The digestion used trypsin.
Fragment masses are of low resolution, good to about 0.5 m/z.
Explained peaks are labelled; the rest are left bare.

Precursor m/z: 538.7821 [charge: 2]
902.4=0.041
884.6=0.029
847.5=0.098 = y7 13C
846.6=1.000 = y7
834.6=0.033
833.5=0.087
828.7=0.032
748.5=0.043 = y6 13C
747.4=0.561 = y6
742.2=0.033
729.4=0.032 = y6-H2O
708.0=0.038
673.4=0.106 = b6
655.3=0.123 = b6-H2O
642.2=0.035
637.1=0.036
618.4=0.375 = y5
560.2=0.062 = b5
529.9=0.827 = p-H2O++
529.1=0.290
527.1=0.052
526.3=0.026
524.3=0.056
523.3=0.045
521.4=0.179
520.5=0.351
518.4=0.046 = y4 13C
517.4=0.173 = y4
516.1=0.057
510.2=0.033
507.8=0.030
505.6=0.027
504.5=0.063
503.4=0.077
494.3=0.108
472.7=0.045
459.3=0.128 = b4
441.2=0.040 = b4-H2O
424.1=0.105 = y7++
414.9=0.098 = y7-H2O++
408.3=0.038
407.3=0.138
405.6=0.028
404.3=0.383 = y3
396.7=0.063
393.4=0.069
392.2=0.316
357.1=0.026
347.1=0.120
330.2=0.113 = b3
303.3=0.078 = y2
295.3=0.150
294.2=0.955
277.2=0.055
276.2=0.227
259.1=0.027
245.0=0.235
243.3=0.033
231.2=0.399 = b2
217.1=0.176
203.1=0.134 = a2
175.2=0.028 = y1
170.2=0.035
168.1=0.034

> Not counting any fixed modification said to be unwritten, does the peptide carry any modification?
No.

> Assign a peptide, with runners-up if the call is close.
* TEVETLTQR, 0.99

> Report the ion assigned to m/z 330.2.
m/z 330.2 is identified as b3, representing the first 3 residues (TEV), charge 1+.